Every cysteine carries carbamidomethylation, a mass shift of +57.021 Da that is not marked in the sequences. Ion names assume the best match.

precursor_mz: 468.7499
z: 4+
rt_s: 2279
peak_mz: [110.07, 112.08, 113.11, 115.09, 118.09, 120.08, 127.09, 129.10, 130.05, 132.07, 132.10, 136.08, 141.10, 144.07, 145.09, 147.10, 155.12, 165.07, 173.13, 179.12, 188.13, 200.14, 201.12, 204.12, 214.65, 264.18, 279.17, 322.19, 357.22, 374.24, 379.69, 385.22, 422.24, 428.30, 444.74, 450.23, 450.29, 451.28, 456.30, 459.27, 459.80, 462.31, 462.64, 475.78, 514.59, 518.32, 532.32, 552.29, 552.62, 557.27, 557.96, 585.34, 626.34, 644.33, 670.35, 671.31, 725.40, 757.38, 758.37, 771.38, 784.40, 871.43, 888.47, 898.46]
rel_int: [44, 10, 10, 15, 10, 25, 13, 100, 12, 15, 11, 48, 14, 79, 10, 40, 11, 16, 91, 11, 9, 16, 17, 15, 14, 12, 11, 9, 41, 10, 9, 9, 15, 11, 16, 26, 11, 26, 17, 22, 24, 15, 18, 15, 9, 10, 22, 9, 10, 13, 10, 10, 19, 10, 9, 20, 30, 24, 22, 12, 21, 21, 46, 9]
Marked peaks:
  110.07 imm H
  132.10 y(1)+
  136.08 imm Y
  173.13 a(2)+
  179.12 b(3)++
  201.12 b(2)+
  357.22 b(3)+
  385.22 int. RVE
  428.30 a(4)+
  444.74 y(7)++
  456.30 b(4)+
  557.96 y(14)+++
  585.34 b(5)+
  626.34 y(5)+
  644.33 y(11)++
  725.40 y(6)+
  757.38 b(7)+
  758.37 y(13)++
  871.43 b(8)+
  888.47 y(7)+
Proposed sequence: SLRVEGDNIYVRHSNL
Estimated confidence: 0.99
Calculated mass: 1870.9650 Da | Mass error: +3.0 ppm | Backbone bonds with an ion: 10 of 15 | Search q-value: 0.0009 | Protein's organism: Homo sapiens | Neutral mass: 1870.970 Da | Residues the ladder does not order: S1-L2, G6-D7, R12-N15

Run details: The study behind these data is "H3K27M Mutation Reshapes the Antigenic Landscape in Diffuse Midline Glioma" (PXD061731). The analysed material came from Homo sapiens. Conditions of this sample: strain: BT245; material: cells; genotype: H3K27M knockout (mutant H3F3A allele disrupted); health: diffuse midline glioma, H3K27-altered; treatment: untreated; medium: tumour stem medium; extract: HLA class I immunoprecipitation (W6/32). The samples were not digested with a protease. Run on Orbitrap Exploris 480, fragmented with HCD.